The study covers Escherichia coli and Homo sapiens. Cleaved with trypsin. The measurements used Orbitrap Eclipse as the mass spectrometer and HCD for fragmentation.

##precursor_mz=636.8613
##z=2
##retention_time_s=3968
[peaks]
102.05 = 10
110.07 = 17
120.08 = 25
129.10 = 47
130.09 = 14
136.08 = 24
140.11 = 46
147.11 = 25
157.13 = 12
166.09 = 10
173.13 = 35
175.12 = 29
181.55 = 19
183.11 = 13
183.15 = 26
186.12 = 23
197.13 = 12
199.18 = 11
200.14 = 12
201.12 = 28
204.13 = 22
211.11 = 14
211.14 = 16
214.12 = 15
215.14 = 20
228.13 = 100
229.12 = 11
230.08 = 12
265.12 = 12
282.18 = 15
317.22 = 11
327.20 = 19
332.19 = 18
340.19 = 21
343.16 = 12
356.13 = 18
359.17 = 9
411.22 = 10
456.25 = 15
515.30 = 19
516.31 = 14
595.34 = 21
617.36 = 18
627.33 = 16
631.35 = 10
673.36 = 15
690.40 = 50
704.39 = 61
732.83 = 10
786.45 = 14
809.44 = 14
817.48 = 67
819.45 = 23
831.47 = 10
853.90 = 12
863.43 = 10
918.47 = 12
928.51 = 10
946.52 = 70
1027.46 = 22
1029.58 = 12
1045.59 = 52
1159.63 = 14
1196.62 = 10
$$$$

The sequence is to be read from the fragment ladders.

Precursor neutral mass is 1271.708 Da (m/z 636.8613, charge state 2+).

In the y series, reading runs from the C-terminus and begins at water plus a proton (19.018):
y1 147.11: +128.09 = K
y3 332.19: +185.08 = a gap, perhaps A + N, or G + Q
y? 516.31: +184.12 = a gap, perhaps A + L/I
y? 617.36: +101.05 = T
y? 704.39: +87.03 = S
y? 817.48: +113.09 = L/I
y? 946.52: +129.04 = E
y? 1045.59: +99.07 = V
y? 1159.63: +114.04 = N
Beyond the last y ion, up to the whole peptide (MH+): 113.09 = L/I

The b ladder begins at 1.007 (a proton) and is read from the N-terminus:
b2 228.13: +227.12 = a gap, perhaps A + R, or L/I + N, or Q + V
b3 327.20: +99.07 = V
b4 456.25: +129.05 = E

Sequence with mass gaps: LNVELST[184.12][185.08]K. Leu and Ile weigh the same, so both are written L.

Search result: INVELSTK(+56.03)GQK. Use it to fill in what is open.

The gap of 184.12 is K(+56.03), calculated 184.121.
The gap of 185.08 is GQ, calculated 185.080.
Calculated mass 1271.709 Da; observed 1271.708 Da.

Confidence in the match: 90%
Peaks accounted for: 102.05 (imm. E) | 129.10 (y1-H2O) | 130.09 (y1-NH3) | 147.11 (y1) | 200.14 (a2) | 211.11 (b2-NH3) | 228.13 (b2) | 327.20 (b3) | 332.19 (y3) | 343.16 (internal NVE) | 456.25 (b4) | 516.31 (y4) | 617.36 (y5) | 704.39 (y6) | 817.48 (y7) | 928.51 (y8-H2O) | 946.52 (y8) | 1045.59 (y9) | 1159.63 (y10)